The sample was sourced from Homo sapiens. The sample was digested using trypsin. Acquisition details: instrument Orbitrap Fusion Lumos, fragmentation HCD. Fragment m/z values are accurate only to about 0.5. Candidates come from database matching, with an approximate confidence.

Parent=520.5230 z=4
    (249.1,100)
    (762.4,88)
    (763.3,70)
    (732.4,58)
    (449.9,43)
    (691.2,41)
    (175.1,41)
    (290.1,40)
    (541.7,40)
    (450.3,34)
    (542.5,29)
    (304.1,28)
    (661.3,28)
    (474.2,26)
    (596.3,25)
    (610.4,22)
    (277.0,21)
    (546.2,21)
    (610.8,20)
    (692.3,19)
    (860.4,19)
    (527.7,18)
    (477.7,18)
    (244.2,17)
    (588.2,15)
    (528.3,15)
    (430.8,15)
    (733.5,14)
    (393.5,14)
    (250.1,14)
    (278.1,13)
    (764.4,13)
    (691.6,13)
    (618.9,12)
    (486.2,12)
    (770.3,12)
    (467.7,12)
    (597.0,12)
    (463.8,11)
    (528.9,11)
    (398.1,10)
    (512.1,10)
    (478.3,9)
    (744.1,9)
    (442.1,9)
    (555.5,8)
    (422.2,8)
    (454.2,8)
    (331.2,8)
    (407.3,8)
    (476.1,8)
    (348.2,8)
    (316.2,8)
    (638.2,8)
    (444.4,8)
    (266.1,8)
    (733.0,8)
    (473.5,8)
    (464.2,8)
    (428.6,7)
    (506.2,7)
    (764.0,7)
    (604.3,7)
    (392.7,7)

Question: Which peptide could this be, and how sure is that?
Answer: {"RRLEEQAAQHKADIEER": "very strong, 99%"}

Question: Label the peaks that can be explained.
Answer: 175.1 = y1; 304.1 = y2; 331.2 = y5²⁺; 430.8 = y7²⁺; 449.9 = b11³⁺; 477.7 = b8²⁺; 541.7 = b9²⁺; 546.2 = y4; 610.4 = b10²⁺; 661.3 = y5; 732.4 = y6; 860.4 = y7

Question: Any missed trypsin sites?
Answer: n = 3; after R1, R2 and K11.

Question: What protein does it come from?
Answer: Plectin (PLEC, Q15149), residues 2015 to 2031.

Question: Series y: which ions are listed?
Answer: y1, y2, y4, y5, y6 and y7.

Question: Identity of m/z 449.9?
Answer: The signal at m/z 449.9 corresponds to b11³⁺, namely the first 11 residues (RRLEEQAAQHK), charge 3+.